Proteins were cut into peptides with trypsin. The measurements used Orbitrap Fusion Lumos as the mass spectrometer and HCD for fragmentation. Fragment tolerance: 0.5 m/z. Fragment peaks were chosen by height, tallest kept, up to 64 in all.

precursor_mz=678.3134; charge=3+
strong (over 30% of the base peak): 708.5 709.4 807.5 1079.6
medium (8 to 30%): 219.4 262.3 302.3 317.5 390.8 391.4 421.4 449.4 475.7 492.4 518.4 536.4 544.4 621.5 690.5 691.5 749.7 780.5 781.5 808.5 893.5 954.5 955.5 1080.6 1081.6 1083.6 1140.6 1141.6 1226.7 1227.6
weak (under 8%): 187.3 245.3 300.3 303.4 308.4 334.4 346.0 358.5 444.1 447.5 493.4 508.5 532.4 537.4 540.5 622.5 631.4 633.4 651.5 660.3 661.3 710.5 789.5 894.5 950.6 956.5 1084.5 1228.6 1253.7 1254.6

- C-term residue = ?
  Arginine, i.e. R.

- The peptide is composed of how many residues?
  It contains 18 residues.

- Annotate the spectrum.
  y6 at 708.5, y7 at 807.5, y6 M+1 at 709.4, b10 at 1079.6, y8 at 954.5, y4 at 492.4, b5 at 536.4, b7 at 780.5, b10 M+1 at 1080.6, y5 at 621.5, b11 at 1226.7, y10 at 1140.6, y7 M+1 at 808.5, y8 M+1 at 955.5, y2 at 262.3, b11 M+1 at 1227.6, y3 at 391.4, b4 at 449.4, y9 at 1083.6, b3 at 302.3, b5-18 at 518.4, y6-18 at 690.5, y10 M+1 at 1141.6, a4 at 421.4, b8 at 893.5, b7 M+1 at 781.5, y13^2 at 749.7, b7^2 at 390.8, b9^2 at 475.7, b6^2 at 317.5, b5 M+1 at 537.4, y2-17 at 245.3, y5 M+1 at 622.5, y9 M+1 at 1084.5, y11 at 1253.7, b9 at 950.6, y4 M+1 at 493.4, b8 M+1 at 894.5, b10^2 at 540.5, b6 at 633.4, y11 M+1 at 1254.6, y7-18 at 789.5

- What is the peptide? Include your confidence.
  1) PGFFSPM[+15.9949]LGEFVSETESR (fairly high)
2) PGFFSP[+15.9949]MLGEFVSETESR (very low)
Localization is not certain.

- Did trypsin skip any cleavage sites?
  Missed cleavages: none.

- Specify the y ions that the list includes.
  y2, y3, y4, y5, y6, y7, y8, y9, y10, y11 and y13.

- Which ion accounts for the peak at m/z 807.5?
  That's y7 at m/z 807.5, in other words the last 7 residues (VSETESR), charge 1+.

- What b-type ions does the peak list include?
  b3, b4, b5, b6, b7, b8, b9, b10 and b11.